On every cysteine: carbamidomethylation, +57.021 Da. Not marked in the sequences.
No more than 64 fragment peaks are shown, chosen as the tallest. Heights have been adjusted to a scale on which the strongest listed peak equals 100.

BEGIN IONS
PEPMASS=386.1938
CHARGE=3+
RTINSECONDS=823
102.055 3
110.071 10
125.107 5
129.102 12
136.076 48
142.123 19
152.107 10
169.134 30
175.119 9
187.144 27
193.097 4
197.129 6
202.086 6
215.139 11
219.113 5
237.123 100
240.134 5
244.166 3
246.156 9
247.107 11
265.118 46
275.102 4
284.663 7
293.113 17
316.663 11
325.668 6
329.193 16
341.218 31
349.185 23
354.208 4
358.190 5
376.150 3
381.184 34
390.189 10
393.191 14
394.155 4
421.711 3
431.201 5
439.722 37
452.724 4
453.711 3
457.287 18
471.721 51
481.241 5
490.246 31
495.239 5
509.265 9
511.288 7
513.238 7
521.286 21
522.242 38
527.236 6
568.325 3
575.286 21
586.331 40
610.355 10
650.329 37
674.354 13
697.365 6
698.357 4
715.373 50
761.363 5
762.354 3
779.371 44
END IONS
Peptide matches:
- LTYEEKM[Oxidation]AR | secure, 99%
Modified residues: oxidation on M7; Formula: C49H81N13O17S; Calculated monoisotopic mass: 1155.5594 Da; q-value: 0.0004; Neutral mass: 1155.560 Da; Order not fixed by the main ion series: none
Peak assignments: 175.119 (y1); 246.156 (y2); 393.191 (y3); 521.286 (y4); 650.329 (y5); 325.668 (y5^2); 779.371 (y6); 390.189 (y6^2); 471.721 (y7^2); 522.242 (y8^2); 215.139 (b2); 329.193 (y3-CH4SO); 457.287 (y4-CH4SO); 586.331 (y5-CH4SO); 316.663 (y5-H2O^2); 715.373 (y6-CH4SO); 761.363 (y6-H2O); 358.190 (y6-CH4SO^2); 381.184 (y6-H2O^2); 439.722 (y7-CH4SO^2); 490.246 (y8-CH4SO^2); 513.238 (y8-H2O^2); 197.129 (b2-H2O); 187.144 (a2); 376.150 (internal TYE-H2O); 394.155 (internal TYE); 102.055 (immonium E); 136.076 (immonium Y); 762.354 (y6-H2O M+1)

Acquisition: Recorded for this sample: run type: standard; material: synthetic tryptic peptide pool. Recorded with HCD fragmentation (instrument: Orbitrap Fusion ETD). These are synthetic peptides, not a digest.